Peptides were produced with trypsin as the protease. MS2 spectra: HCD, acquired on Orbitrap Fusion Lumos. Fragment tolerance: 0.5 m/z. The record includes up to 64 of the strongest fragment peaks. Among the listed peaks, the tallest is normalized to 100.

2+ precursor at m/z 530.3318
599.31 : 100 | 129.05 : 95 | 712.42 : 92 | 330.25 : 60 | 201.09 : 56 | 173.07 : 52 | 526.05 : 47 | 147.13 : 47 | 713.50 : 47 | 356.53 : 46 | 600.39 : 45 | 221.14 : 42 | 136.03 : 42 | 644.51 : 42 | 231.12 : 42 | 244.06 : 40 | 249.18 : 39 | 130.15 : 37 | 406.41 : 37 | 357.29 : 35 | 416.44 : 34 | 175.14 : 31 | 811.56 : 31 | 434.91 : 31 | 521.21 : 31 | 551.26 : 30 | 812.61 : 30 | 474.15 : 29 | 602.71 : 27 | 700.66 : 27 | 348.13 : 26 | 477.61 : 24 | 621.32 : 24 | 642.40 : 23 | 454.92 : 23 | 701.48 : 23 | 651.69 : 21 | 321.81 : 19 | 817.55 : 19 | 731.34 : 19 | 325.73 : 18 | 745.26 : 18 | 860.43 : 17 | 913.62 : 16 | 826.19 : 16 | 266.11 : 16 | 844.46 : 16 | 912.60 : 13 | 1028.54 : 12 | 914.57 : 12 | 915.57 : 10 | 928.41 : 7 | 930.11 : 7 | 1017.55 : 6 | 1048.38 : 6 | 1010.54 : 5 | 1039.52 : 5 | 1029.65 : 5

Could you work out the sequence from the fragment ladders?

For the precursor at m/z 530.3318 in charge state 2+, the neutral mass is 1058.649 Da.

The y-ion series, read from the C-terminus, with a start of 19.018 (water plus a proton):
y1 147.13: +128.11 = K/Q
y2 244.06: +96.93 = P
y(n) 599.31: +355.25 = residues left unassigned
y(n) 712.42: +113.11 = L/I
y(n) 811.56: +99.14 = V
y(n) 912.60: +101.04 = T
From the final y ion to the whole peptide (MH+): 147.06 = F

Take a proton (1.007) as the start and read the b series from the N-terminus:
b2 249.18: +248.17 = a gap that may be F + T, or M(+15.99) + T (this step gives no order)
b3 348.13: +98.95 = V
b(n) 913.62: +565.49 = residues left unassigned
From the last b ion to the whole peptide (MH+, less water): 128.03 = K/Q

From these steps alone: FTVL{355.25}P(K/Q). Leu and Ile weigh the same, so both are written L.

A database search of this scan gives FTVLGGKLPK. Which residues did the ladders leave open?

GGKL weighs 355.222, for the gap of 355.25.
Its calculated mass is 1058.649 Da, and the precursor gives 1058.649.

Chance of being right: 0.99
Identified fragments:
| m/z | ion |
|---|---|
| 599.31 | y6 |
| 129.05 | y1-H2O |
| 712.42 | y7 |
| 330.25 | b3-H2O |
| 147.13 | y1 |
| 713.50 | y7+i |
| 600.39 | y6+i |
| 221.14 | a2 |
| 231.12 | b2-H2O |
| 244.06 | y2 |
| 249.18 | b2 |
| 406.41 | y8^2 |
| 811.56 | y8 |
| 521.21 | precursor-H2O^2 |
| 348.13 | b3 |
| 913.62 | b9 |
| 912.60 | y9 |
| 914.57 | b9+i |